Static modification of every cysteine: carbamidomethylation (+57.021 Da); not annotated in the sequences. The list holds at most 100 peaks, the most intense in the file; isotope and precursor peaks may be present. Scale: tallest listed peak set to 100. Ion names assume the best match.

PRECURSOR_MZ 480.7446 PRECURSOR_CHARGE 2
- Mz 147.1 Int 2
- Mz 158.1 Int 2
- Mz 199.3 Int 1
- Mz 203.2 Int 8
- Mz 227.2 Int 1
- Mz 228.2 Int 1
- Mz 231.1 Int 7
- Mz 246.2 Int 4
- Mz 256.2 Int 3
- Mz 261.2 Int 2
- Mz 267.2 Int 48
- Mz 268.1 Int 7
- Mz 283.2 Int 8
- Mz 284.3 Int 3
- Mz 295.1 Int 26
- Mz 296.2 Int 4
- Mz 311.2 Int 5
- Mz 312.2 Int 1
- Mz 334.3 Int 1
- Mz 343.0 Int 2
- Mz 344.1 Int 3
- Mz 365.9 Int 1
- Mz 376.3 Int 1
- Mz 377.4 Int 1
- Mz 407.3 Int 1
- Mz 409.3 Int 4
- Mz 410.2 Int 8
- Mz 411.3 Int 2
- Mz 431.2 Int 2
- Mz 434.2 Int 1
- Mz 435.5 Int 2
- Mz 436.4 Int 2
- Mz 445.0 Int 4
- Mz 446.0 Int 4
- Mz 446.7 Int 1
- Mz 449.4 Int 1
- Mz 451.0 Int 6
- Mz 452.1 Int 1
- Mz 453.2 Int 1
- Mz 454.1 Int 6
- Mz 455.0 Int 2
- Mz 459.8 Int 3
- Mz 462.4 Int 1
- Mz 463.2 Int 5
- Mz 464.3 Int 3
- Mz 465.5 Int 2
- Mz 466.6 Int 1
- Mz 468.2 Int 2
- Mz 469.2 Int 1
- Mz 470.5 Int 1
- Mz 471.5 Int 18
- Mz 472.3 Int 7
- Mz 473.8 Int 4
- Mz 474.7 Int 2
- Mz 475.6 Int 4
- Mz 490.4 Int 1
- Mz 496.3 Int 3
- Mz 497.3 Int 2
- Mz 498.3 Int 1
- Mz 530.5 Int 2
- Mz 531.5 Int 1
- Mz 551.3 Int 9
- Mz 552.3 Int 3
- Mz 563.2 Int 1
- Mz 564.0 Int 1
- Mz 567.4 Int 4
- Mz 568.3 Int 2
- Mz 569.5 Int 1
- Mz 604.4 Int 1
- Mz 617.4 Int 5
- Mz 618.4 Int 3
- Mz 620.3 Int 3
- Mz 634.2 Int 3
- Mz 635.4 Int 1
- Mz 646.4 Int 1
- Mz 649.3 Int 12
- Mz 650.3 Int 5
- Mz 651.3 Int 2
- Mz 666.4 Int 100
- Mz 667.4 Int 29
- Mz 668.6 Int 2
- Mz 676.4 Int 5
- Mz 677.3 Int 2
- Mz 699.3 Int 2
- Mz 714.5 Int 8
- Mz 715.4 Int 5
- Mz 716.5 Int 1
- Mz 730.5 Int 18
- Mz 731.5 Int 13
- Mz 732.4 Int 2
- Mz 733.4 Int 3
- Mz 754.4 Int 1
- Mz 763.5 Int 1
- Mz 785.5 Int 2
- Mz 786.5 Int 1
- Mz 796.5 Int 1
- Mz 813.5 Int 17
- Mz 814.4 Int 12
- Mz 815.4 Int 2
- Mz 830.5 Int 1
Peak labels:
m/z 147.1: y1 +K
m/z 246.2: y2 +V
m/z 409.3: y3 +Y
m/z 551.3: y5 +AA
m/z 666.4: y6 +D
m/z 813.5: y7 +F
m/z 295.1: b2 +FF
m/z 410.2: b3 +D
m/z 552.3: b5 +AA
m/z 814.4: b7 +YV
m/z 649.3: y6-NH3
m/z 267.2: a2
m/z 471.5: precursor-H2O++
m/z 411.3: b3 isotope
m/z 650.3: y6-NH3 isotope
m/z 667.4: y6 isotope
m/z 815.4: b7 isotope
Proposed sequence: FFDAAYVK, high
Mods: none
Formula: C48H65N9O12
Mass error: -0.6 ppm
Explained intensity: 55%
Backbone bonds with an ion: 6 of 7
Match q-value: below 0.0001
Stretches of unproven order: none

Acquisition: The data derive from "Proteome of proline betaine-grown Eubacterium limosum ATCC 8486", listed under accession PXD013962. The sample comes from Eubacterium limosum. Recorded for this sample: strain: ATCC 8486; material: cells; medium: defined medium with 50 mM proline betaine; treatment: growth substrate proline betaine. Proteins were cut into peptides with trypsin. Data were collected on Orbitrap Fusion. Low-resolution MS/MS; allow 0.5 m/z on fragment masses.